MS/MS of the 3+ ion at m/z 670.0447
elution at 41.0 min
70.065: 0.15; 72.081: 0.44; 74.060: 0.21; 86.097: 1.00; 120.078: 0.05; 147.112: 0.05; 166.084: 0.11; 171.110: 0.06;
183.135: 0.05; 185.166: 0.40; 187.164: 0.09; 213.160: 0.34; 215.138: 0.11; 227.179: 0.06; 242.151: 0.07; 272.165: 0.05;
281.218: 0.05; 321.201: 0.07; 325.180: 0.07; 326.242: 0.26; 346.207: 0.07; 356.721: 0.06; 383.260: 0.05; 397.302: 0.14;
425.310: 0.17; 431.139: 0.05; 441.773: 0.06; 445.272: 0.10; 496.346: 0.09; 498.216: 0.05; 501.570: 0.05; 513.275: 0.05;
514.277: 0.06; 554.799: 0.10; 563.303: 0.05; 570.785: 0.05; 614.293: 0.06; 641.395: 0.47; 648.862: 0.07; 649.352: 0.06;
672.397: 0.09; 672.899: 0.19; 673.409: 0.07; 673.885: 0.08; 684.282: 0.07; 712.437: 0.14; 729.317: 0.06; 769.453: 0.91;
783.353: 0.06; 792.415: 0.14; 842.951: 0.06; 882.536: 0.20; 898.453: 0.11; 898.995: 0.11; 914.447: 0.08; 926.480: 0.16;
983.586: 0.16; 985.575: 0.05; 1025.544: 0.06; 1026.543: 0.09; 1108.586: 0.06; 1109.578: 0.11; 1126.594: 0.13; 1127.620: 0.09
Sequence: VLLVAN(deam)GEEVTIGAPVVAGAK [95%]
Formula: C90H154N22O29 | Precursor error: -6.4 ppm | Matched intensity: 70% | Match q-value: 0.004 | Protein match: Large ribosomal subunit protein bL21 (rplU, Q88Q10) | Measured neutral mass: 2007.112 Da | Residues whose order the peaks leave open: V1-L2, N6-E9, P15-V16, A18-A20
Assigned peaks:
y1 147.112
y1++ 74.060
y4 346.207
y5 445.272
y7 641.395
y7++ 321.201
y8 712.437
y8++ 356.721
y9 769.453
y10 882.536
y10++ 441.773
y11 983.586
y17++ 792.415
b2 213.160
b3 326.242
b4 425.310
b5 496.346
b9 926.480
b10 1025.544
b11 1126.594
b11-H2O 1108.586
a2 185.166
internal VA 171.110
internal TI 215.138
internal IGA 242.151
internal N(deam)GEE 431.139
P immonium 70.065
V immonium 72.081
L/I immonium 86.097

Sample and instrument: Species sampled: Pseudomonas putida KT2440. Conditions of this sample: strain: KT2440; material: cell pellet; time: 10 hours. Cleavage enzyme: trypsin. Acquisition instrument: 6550 iFunnel Q-TOF LC/MS.